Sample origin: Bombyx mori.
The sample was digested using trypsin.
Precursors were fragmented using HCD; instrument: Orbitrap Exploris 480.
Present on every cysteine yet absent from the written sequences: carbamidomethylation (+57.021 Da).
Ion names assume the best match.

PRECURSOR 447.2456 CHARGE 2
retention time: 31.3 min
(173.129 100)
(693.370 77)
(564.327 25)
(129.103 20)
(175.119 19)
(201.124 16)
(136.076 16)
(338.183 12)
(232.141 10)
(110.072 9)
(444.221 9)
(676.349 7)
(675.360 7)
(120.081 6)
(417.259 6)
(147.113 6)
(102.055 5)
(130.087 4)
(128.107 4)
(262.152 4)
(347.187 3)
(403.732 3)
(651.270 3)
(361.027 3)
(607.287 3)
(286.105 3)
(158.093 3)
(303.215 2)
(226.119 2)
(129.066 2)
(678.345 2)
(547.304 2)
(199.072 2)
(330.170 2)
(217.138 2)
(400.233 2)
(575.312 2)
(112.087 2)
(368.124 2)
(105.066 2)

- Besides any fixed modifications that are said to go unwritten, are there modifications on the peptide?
  Modifications to report: none.

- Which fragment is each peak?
  102.06 = immonium E | 112.09 = immonium R-NH3 | 120.08 = immonium F | 158.09 = y1-NH3 | 173.13 = a2 | 175.12 = y1 | 201.12 = b2 | 303.22 = y2 | 330.17 = b3 | 338.18 = y5-H2O++ | 347.19 = y5++ | 400.23 = y3-NH3 | 403.73 = y6++ | 417.26 = y3 | 547.30 = y4-NH3 | 564.33 = y4 | 675.36 = y5-H2O | 676.35 = y5-NH3 | 693.37 = y5

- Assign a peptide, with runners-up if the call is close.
  1. SIEFNKR - confident, 99%

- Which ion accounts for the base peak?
  Identity of m/z 173.129: a2 - the first 2 residues (SI), charge 1+, minus CO.

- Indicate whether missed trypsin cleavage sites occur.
  The count is 1, after K6.

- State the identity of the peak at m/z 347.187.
  m/z 347.187 is y5++: the last 5 residues (EFNKR), charge 2+.

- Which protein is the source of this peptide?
  Putative cuticle protein (BmorCPR9, C0H6K0), residues 199 to 205.